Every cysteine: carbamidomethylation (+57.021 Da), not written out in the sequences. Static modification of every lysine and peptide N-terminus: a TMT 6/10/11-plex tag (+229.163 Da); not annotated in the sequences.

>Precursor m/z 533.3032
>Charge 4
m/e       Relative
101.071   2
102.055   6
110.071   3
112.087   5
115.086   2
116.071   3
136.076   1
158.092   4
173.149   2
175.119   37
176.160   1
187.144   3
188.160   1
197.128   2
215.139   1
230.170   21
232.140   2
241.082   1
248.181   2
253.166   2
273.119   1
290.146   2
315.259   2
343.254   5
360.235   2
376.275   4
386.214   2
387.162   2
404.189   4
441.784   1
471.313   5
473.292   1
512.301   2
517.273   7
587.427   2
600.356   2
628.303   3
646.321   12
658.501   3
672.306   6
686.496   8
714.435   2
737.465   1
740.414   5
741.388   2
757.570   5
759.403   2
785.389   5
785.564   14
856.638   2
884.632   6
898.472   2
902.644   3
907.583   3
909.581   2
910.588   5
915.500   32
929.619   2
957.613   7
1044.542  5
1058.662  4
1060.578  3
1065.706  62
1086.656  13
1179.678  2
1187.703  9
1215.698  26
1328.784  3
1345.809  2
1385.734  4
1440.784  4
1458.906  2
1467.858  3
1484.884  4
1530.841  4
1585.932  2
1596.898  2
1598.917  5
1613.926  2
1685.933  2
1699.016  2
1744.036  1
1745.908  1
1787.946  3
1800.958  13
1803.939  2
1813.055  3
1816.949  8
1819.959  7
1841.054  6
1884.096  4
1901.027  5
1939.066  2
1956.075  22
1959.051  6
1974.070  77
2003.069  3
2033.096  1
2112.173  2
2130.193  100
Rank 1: LQEKEELRELNDR (confidence 0.99)
Modifications: only the fixed ones | Chemical formula: C85[13C]8H158N24[15N]2O30 | Theoretical neutral mass: 2129.1846 Da | Precursor error: -0.4 ppm | Intensity explained: 53% | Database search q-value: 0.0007 | Precursor neutral mass: 2129.184 Da | Order not shown by the fragments: none
Peak annotations:
imm Q 101.071
imm E 102.055
imm R-NH3 112.087
y1-NH3 158.092
y1 175.119
cleaved tag 230.170
y2-NH3 273.119
y2 290.146
a1 315.259
b1 343.254
y3-NH3 387.162
y3 404.189
b2 471.313
y4 517.273
b3 600.356
y5-H2O 628.303
y5 646.321
y6-NH3 785.389
y7-NH3 898.472
y7 915.500
a4 929.619
b4 957.613
y8 1044.542
a5 1058.662
b5 1086.656
a6 1187.703
b6 1215.698
b7 1328.784
b8-NH3 1467.858
b8 1484.884
y10 1530.841
a9 1585.932
b9-NH3 1596.898
b9 1613.926
y12 1787.946
a11 1813.055
b11 1841.054
b12-NH3 1939.066
b12 1956.075
parent 2130.193

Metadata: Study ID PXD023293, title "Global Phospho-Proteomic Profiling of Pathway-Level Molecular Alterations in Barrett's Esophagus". Sample source (organism): Homo sapiens. The peptides result from digestion with trypsin. The spectra were recorded on Q Exactive HF-X. The software merged each recognised isotope cluster into one peak at charge 1.